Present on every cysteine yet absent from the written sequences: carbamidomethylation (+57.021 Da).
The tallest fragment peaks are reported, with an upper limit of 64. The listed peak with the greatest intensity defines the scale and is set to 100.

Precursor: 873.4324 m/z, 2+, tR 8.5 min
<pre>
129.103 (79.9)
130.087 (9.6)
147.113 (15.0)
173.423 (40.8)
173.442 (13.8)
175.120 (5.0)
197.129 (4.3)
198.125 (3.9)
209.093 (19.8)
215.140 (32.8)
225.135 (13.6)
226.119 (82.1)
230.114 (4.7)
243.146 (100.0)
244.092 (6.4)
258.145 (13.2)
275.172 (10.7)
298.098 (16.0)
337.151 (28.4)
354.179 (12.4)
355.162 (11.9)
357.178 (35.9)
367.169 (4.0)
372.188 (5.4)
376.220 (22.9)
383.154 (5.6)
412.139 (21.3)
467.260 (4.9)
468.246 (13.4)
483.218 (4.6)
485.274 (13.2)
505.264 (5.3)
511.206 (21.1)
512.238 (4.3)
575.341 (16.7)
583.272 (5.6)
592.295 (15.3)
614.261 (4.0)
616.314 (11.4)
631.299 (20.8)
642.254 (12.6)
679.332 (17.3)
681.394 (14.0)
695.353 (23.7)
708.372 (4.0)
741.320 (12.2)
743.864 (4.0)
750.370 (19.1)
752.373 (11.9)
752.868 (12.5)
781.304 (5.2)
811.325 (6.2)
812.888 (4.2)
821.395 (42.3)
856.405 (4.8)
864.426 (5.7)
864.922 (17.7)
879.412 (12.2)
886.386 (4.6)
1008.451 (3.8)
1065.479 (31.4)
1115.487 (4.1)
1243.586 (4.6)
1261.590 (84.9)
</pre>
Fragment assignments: y1+ 147.113, y2+ 275.172, y3+ 376.220, y4+ 505.264, y5+ 592.295, y6+ 679.332, y7+ 750.370, y8+ 879.412, y9+ 1008.451, y10+ 1065.479, y12+ 1261.590, y12++ 631.299, y13++ 695.353, y14++ 752.373, b3+ 357.178, b4+ 485.274, b6+ 681.394, y1-H2O+ 129.103, y1-NH3+ 130.087, y2-NH3+ 258.145, y12-H2O+ 1243.586, y14-NH3++ 743.864, b4-H2O+ 467.260, b4-NH3+ 468.246, a2+ 215.140, prec-H2O++ 864.426, prec-NH3++ 864.922, internal PV 197.129, internal TQ 230.114, internal NK 243.146, internal EN 244.092, internal ENK-H2O 354.179, internal ENK 372.188, internal PVGEE 512.238, internal PVGEEA 583.272, y14++ 13C 752.868
Candidates, best first:
1. LENKPVGEEASSETQK (0.99)
Mods: none; Elemental formula: C72H120N20O30; Monoisotopic mass: 1744.8479 Da; Mass error: +1.3 ppm; Bonds covered: 13 of 15; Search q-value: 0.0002; Residues whose order the peaks leave open: L1-E2, P5-V6

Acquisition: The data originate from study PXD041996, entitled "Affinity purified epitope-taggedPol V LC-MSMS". This sample is of Arabidopsis thaliana origin. Recorded for this sample: strain: T87 cell line; material: cultured cells; genotype: stably expressing 3xFLAG-10xHis-NRPE1 and GFP; extract: anti-FLAG affinity purified Pol V complex; medium: JPL3 medium. The proteins had been digested by trypsin. Recorded with HCD fragmentation (instrument: Q Exactive).